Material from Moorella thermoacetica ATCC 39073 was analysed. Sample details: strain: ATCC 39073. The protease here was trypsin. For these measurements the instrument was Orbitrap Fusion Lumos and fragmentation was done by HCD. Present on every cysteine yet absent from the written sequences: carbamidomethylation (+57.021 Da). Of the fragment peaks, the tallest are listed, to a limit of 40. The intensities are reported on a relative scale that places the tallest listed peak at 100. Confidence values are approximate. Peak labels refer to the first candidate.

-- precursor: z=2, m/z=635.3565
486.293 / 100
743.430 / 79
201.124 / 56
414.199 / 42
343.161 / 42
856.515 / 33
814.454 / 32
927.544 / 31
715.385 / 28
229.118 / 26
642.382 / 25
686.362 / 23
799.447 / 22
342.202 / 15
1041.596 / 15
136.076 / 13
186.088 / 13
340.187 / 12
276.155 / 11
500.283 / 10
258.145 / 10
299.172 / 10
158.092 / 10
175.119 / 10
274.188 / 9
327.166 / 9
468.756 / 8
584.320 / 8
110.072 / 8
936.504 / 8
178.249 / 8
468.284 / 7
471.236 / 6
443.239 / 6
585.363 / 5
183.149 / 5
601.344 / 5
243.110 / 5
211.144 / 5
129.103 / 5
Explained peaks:
y2 +EK	276.16
y4 +PI	486.29
y5 +V	585.36
y6 +G	642.38
y7 +T	743.43
y8 +I	856.52
y9 +A	927.54
y10 +N	1041.60
b2 +DI	229.12
b3 +N	343.16
b4 +A	414.20
y1-H2O	129.10
y2-H2O	258.15
y4-H2O	468.28
a2	201.12
int. NA-CO	158.09
int. PI-CO	183.15
int. NA	186.09
int. PI	211.14
int. INA	299.17
int. PIE	340.19
Rank 1: DINAITGVPIEK [confident, 99%]
Modifications: none
Calculated monoisotopic mass: 1268.6976 Da
Explained intensity: 70%
Bonds covered: 8 of 11
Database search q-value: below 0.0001
Neutral mass: 1268.698 Da
Another precursor seems to contribute: LDILVNNAGIAR (2+), giving y1 175.12, b3 342.20, y6 601.34, y7 715.39, y8 814.45